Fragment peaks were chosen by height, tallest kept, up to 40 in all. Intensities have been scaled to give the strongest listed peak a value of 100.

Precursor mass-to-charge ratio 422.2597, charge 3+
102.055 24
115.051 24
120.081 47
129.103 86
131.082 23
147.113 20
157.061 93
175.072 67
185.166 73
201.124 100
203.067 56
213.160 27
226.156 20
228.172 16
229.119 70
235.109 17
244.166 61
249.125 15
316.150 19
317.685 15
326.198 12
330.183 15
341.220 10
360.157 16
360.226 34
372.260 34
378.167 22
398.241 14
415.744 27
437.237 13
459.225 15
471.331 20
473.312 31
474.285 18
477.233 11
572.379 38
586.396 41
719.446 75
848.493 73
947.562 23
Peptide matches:
#1 PKPNEILINVK	very likely
Modified residues: none | Precursor error: +1.7 ppm | Cleavages seen: 5 of 10 | Observed mass: 1263.757 Da | Order not shown by the fragments: P1-K2, P3-I6, N9-V10
Fragment assignments:
102.055 24 imm. E
115.051 24 unknown
120.081 47 unknown
129.103 86 y1-H2O
131.082 23 unknown
147.113 20 y1
157.061 93 unknown
175.072 67 unknown
185.166 73 unknown
201.124 100 unknown
203.067 56 unknown
213.160 27 unknown
226.156 20 b2
228.172 16 y2-H2O
229.119 70 unknown
235.109 17 unknown
244.166 61 unknown
249.125 15 unknown
316.150 19 unknown
317.685 15 unknown
326.198 12 unknown
330.183 15 unknown
341.220 10 unknown
360.157 16 unknown
360.226 34 y3
372.260 34 unknown
378.167 22 unknown
398.241 14 unknown
415.744 27 unknown
437.237 13 unknown
459.225 15 unknown
471.331 20 unknown
473.312 31 y4
474.285 18 unknown
477.233 11 unknown
572.379 38 unknown
586.396 41 y5
719.446 75 unknown
848.493 73 unknown
947.562 23 unknown

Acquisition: Material from Saccharomyces cerevisiae was analysed. Sample conditions: material: mitochondria; method: Orbitrap Exploris 480, DDA positive mode. The peptides come from proteins digested with trypsin.